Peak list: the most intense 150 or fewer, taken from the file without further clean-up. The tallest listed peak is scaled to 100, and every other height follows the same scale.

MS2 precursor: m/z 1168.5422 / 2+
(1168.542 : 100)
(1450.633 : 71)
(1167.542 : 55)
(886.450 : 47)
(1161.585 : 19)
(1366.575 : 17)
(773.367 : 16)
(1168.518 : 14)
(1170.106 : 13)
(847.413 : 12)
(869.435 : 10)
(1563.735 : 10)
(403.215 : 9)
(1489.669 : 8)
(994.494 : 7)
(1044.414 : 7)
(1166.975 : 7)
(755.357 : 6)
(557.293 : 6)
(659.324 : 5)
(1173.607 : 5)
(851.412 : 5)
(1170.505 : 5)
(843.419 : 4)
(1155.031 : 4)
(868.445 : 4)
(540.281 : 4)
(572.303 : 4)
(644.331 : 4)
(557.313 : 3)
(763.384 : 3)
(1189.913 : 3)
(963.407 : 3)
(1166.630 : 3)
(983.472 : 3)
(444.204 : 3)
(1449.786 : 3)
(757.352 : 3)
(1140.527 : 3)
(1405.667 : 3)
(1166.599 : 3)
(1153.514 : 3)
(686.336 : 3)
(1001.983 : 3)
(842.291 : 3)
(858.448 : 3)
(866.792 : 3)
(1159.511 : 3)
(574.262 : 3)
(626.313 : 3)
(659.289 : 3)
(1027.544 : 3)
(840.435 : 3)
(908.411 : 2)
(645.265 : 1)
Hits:
#1 NISELSEIPDEDFPSIM(+15.99)PMR (good, 90%)
PTMs: oxidation on M17 | Molecular formula: C100H158N24O36S2 | Calculated monoisotopic mass: 2335.0712 Da | Mass error: -0.6 ppm | Matched intensity: 58% | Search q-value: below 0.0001 | Order not shown by the fragments: N1-E4, P9-D12, P14-M17, P18-R20
Peak annotations: 403.215 = y_3 | 444.204 = b_4 | 557.293 = b_5 | 626.313 = b_6-H2O | 644.331 = b_6 | 755.357 = b_7-H2O | 773.367 = b_7 | 847.413 = y_7 | 868.445 = b_8-H2O | 869.435 = b_8-NH3 | 886.450 = b_8 | 994.494 = y_8 | 1168.542 = precursor²⁺ | 1450.633 = y_12 | 1489.669 = b_13 | 1563.735 = y_13

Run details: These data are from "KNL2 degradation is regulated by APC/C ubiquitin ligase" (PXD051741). The sample comes from Arabidopsis thaliana. Conditions of this sample: extract: IgG bead affinity purification, in-gel tryptic digest. The digesting enzyme was trypsin. Instrument of acquisition: maXis.